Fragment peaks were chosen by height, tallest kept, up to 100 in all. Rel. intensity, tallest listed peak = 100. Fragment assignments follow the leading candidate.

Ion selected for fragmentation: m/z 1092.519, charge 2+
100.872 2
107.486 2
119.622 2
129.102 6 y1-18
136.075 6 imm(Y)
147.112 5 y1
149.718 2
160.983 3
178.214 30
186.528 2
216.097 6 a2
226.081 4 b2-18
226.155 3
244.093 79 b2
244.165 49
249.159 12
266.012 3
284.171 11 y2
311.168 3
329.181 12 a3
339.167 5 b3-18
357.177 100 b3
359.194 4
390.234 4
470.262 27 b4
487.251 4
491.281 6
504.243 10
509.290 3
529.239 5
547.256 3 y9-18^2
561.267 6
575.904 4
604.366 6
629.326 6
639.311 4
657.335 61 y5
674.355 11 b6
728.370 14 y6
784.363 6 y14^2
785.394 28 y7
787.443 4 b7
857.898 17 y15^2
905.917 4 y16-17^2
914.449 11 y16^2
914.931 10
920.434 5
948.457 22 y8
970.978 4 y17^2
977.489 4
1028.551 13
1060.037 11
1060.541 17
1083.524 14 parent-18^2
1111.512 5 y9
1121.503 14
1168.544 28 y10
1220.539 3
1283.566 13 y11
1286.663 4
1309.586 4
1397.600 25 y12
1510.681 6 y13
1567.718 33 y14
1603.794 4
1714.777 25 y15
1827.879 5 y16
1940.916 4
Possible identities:
1. NEIIFGLNDGYYGAPFEHK (90%)
Mods: none
Elemental formula: C102H142N24O30
Monoisotopic mass: 2183.0324 Da
Explained intensity: 69%
Bond coverage: 15 of 18
Peptide ends: one end was not made by the enzyme

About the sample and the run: Experimental condition: run type: standard; material: synthetic tryptic peptide pool. The instrument in this experiment was Orbitrap Fusion ETD; ions were fragmented by HCD. The sample consists of synthetic peptides.